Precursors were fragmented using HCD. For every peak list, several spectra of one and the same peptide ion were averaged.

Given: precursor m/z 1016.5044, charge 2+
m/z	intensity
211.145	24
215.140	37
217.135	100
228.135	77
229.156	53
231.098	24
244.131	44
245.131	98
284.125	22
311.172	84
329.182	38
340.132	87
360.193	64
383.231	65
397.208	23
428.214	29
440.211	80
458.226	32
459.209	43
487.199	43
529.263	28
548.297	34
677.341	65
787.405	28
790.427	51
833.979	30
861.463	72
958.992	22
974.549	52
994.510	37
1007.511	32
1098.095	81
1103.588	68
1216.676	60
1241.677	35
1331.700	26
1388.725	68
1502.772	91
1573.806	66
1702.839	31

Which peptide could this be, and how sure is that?
ALTE(+43.99)ANGDIELAIENMRK - confident

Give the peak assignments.
y_13	1502.772
y_7	861.463
y_12	1388.725
y_9	1103.588
y_14	1573.806
y_5	677.341
y_10	1216.676
y_8	974.549
y_6	790.427
b_4	459.209
y_4	548.297
parent-H2O²⁺	1007.511
internal AIEN	428.214
y_14²⁺	787.405
y_11	1331.700

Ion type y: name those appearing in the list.
y4, y5, y6, y7, y8, y9, y10, y11, y12, y13 and y14.

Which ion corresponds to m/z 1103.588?
The ion observed at m/z 1103.588 is y_9. It represents the last 9 residues (ELAIENMRK), charge 1+.